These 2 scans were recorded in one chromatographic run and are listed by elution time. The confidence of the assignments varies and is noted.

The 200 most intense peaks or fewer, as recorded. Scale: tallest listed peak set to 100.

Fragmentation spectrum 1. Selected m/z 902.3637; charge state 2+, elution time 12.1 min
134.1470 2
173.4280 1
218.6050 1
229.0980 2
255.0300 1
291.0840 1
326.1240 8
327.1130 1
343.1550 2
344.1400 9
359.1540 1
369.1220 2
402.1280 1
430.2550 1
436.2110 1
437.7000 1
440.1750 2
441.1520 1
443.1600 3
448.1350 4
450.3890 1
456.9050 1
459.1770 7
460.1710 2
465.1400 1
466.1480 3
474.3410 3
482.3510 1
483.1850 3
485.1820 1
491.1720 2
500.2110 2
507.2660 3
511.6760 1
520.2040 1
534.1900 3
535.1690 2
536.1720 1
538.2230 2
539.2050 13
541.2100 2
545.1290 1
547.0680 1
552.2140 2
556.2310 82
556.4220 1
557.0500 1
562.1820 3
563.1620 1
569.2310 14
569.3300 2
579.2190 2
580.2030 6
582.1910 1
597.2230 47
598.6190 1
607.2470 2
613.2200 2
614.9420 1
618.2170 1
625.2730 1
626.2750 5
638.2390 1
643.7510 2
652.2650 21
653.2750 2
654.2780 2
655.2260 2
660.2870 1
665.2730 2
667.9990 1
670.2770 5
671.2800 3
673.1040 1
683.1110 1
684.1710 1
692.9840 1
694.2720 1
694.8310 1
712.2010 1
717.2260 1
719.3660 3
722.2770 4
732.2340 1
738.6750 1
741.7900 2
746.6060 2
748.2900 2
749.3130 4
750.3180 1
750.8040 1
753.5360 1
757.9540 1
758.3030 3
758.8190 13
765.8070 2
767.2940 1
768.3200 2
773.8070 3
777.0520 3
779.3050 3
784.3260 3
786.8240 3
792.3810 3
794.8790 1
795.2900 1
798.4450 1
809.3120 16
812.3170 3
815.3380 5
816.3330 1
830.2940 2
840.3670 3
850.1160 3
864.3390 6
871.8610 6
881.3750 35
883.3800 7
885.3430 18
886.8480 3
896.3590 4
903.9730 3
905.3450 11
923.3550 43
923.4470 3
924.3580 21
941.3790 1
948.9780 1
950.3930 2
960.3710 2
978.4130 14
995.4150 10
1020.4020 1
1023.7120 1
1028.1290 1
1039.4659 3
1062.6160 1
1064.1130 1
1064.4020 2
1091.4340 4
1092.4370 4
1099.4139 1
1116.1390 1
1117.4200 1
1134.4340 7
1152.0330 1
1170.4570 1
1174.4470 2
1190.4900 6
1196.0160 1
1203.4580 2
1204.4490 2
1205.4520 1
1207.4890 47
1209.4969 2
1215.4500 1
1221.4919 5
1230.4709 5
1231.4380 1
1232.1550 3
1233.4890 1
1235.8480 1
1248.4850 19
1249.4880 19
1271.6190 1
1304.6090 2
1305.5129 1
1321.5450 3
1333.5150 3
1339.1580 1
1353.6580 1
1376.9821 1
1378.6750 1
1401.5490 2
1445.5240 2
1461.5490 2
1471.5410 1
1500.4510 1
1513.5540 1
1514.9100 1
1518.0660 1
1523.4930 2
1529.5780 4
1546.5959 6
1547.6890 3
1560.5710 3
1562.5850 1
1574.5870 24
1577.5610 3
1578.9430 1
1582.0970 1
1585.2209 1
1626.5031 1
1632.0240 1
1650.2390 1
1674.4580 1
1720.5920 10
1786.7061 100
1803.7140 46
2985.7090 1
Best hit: no peptide assigned
Neutral mass: 1802.713 Da

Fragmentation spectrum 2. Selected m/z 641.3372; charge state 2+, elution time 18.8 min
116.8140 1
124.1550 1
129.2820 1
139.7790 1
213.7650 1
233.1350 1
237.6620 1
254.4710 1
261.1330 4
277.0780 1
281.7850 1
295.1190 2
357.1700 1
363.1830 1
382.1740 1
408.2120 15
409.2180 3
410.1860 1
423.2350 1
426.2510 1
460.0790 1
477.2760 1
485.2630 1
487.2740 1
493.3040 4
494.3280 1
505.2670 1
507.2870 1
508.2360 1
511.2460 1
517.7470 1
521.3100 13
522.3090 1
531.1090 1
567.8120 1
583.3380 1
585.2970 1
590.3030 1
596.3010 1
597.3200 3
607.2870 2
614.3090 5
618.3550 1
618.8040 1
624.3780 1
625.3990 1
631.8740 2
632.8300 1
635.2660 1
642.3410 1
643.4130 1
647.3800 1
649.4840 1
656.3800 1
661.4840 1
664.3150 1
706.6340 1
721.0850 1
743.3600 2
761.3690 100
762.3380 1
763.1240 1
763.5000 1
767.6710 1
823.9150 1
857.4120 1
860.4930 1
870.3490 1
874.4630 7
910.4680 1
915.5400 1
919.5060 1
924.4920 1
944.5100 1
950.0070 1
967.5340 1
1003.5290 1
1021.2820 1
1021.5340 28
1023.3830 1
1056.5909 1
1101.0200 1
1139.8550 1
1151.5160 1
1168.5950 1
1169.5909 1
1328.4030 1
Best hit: IFFIPGTTKEE, probability 98%
PTMs: none
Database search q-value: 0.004
From protein: DRBM domain-containing protein (rde-4, G5EBF5)
Neutral mass: 1280.660 Da
Annotated peaks: 761.3690 [y7]; 1021.5340 [y9]; 521.3100 [b4]; 874.4630 [y8]; 614.3090 [internal PGTTKE]; 743.3600 [y7-H2O]; 607.2870 [y5]; 567.8120 [b10^2+]; 618.3550 [b5]; 522.3090 [b4 iso1]; 664.3150 [y6]; 857.4120 [y8-NH3]; 1168.5950 [y10]; 632.8300 [precursor-NH3^2+]

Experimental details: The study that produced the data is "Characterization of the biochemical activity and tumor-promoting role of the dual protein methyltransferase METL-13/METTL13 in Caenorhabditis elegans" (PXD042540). The sample was taken from Caenorhabditis elegans. For digestion, Glu-C was used.